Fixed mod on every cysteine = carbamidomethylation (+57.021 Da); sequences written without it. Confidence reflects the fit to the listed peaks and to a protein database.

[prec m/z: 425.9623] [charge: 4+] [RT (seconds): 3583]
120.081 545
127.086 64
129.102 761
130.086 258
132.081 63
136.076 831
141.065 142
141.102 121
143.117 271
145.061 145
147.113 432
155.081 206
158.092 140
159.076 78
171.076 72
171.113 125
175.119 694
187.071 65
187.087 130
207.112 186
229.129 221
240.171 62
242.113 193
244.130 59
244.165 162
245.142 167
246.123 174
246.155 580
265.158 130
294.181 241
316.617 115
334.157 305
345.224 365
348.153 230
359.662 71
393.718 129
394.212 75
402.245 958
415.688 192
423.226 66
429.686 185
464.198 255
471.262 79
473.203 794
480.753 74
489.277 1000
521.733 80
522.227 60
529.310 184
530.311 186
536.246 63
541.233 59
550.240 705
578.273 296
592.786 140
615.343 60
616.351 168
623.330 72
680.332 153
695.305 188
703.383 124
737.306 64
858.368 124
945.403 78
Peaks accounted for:
ion	m/z
y5	489.277
y4	402.245
imm(Y)	136.076
b8 2+	473.203
b10 2+	550.240
y1	175.119
y2	246.155
y3	345.224
int(GI-CO)	143.117
b8-H2O 2+	464.198
b6 2+	348.153
y2-NH3	229.129
int(PG)	155.081
int(SPG)	242.113
b6	695.305
b7 2+	429.686
y5 2+	245.142
b2	145.061
y1-NH3	158.092
int(GI)	171.113
b7	858.368
b9 2+	521.733
y5-H2O	471.262
b8	945.403
int(PG-CO)	127.086
int(SGV)	244.130
b10-H2O 2+	541.233
Putative peptide: GSRPCHYSPGISGVAR (confidence 0.99)
Molecular formula: C71H113N25O22S; Monoisotopic mass: 1699.8213 Da; Mass error: -0.7 ppm; Explained intensity: 59%; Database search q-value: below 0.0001; Measured neutral mass: 1699.820 Da

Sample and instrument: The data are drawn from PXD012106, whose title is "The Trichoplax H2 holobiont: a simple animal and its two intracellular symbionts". The biological material was derived from Trichoplax sp. H2. The sample: material: whole animals. Digest: trypsin. Recorded with HCD fragmentation (instrument: Q Exactive).